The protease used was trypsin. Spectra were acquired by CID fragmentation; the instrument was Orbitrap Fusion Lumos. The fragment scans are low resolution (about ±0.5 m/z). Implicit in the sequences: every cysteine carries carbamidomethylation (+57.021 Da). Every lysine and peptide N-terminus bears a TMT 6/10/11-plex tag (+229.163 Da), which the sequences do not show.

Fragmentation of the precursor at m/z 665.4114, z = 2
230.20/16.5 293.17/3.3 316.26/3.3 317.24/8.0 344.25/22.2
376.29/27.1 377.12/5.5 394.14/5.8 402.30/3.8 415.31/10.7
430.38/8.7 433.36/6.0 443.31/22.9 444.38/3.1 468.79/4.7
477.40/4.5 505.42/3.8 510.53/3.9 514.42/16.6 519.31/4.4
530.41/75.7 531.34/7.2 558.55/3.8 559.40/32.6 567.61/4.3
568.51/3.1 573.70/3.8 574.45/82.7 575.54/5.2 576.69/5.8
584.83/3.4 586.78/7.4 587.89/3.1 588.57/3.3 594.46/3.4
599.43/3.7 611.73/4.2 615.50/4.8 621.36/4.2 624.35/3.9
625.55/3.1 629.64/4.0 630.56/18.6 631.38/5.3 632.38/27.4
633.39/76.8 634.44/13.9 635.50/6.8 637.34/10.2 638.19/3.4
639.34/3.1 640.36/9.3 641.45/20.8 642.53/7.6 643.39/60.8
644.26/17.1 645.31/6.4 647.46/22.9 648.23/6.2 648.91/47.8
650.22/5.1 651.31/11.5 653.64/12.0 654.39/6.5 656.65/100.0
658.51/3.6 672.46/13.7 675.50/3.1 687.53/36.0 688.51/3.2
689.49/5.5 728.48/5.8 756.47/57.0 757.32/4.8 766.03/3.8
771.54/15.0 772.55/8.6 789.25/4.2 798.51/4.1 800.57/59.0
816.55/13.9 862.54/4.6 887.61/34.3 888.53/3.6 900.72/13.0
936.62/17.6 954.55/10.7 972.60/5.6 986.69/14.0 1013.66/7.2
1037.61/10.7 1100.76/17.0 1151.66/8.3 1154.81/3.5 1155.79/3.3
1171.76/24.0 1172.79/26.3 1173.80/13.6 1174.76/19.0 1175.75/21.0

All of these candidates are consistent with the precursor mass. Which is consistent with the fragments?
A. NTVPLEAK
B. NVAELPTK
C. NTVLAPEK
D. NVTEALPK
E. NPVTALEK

Selected: B, NVAELPTK. In terms of matched b and y ions, the counts are 9 for A, 13 for B, 8 for C, 9 for D and 7 for E.

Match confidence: near certain
Ion assignments:
y1 376.29
y2 477.40
y3 574.45
y4 687.53
y5 816.55
y6 887.61
y7 986.69
b1 344.25
b2 443.31
b3 514.42
b4 643.39
b5 756.47
b7 954.55
y5-H2O 798.51
b7-H2O 936.62
a1 316.26
a2 415.31
a5 728.48
precursor-H2O 2+ 656.65
y1 isotope 377.12
y3 isotope 575.54
b4 isotope 644.26
y4 isotope 688.51
b5 isotope 757.32
y6 isotope 888.53